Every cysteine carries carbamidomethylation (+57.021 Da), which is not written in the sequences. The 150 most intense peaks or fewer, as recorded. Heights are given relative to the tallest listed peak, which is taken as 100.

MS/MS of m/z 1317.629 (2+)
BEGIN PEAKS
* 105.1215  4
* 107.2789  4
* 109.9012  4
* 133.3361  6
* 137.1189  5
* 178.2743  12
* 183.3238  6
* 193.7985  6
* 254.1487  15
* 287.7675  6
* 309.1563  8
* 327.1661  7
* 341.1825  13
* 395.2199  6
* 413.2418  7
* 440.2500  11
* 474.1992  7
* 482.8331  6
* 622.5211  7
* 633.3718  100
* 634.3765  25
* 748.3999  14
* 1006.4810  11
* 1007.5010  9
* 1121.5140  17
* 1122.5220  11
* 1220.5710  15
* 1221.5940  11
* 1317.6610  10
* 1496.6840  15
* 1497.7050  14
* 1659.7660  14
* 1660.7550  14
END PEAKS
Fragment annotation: 633.3718 y5, 748.3999 y6, 1006.4810 y8, 1121.5140 y9, 1220.5710 y10, 1496.6840 y12, 1659.7660 y13, 254.1487 b3-H2O, 341.1825 b4-H2O, 440.2500 b5-H2O, 474.1992 int DPNF, 634.3765 y5 M+1, 1122.5220 y9 M+1
Ranked matches:
  GTLSVTSSELYFEVDEEDPNFKK (90%)
Matched intensity: 64%
Bond coverage: 7 of 22
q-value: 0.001
From protein: Lipopolysaccharide-responsive and beige-like anchor protein (Lrba, Q9ESE1)
Position in protein: 2088-2110
Protein's organism: Mus musculus
Residues whose order the peaks leave open: G1-L10, F12-E13, P19-K23

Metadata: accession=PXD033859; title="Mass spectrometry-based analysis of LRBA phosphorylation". The sample was obtained from Mus musculus. Experimental condition: strain: HEK293T; extract: trypsin digest. enzyme=trypsin. Instrument used: Orbitrap Fusion Lumos.